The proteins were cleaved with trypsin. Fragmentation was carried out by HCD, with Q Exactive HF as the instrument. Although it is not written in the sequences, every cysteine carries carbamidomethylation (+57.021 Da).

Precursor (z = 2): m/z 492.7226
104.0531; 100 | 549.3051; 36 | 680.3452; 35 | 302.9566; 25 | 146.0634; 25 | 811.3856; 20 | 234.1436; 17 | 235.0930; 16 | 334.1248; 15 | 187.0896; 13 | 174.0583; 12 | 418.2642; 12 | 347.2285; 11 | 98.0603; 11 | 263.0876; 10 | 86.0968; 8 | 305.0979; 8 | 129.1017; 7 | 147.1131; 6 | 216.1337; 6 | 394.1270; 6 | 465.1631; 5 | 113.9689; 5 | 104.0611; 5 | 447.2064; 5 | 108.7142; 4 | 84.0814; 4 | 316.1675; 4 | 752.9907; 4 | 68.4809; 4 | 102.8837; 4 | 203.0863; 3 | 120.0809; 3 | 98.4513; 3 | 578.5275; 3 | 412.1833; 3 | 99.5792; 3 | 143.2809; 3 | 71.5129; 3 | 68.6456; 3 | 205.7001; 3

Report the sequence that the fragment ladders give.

The neutral mass is 983.431 Da for the 2+ precursor at m/z 492.7226.

Here is the y series, read from the C-terminus and starting from water plus a proton (19.018):
y1 147.1131: +128.0953 = K
y2 234.1436: +87.0305 = S
y3 347.2285: +113.0849 = L/I
y4 418.2642: +71.0357 = A
y5 549.3051: +131.0409 = M
y6 680.3452: +131.0401 = M
y7 811.3856: +131.0404 = M
Last y ion to MH+: 173.05 = M with the terminal +42.01

Starting from a proton (1.007), the b series reads from the N-terminus:
b1 174.0583: +173.0510 = M with the terminal +42.01
b2 305.0979: +131.0396 = M

It matches [+42.0106]-MMMMALSK, which is 983.431 Da by calculation. Note that the steps do not separate L from I.

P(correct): 99%
Explained peaks: 104.0531 is Imm-M, 549.3051 is y5, 680.3452 is y6, 146.0634 is a1, 811.3856 is y7, 234.1436 is y2, 235.0930 is int. MM-CO, 334.1248 is int. MMA, 174.0583 is b1, 418.2642 is y4, 347.2285 is y3, 263.0876 is int. MM, 86.0968 is Imm-L/I, 305.0979 is b2, 129.1017 is y1-H2O, 147.1131 is y1, 216.1337 is y2-H2O, 394.1270 is int. MMM, 465.1631 is int. MMMA, 447.2064 is int. MMAL, 84.0814 is Imm-K-NH3, 316.1675 is int. MAL, 203.0863 is int. MA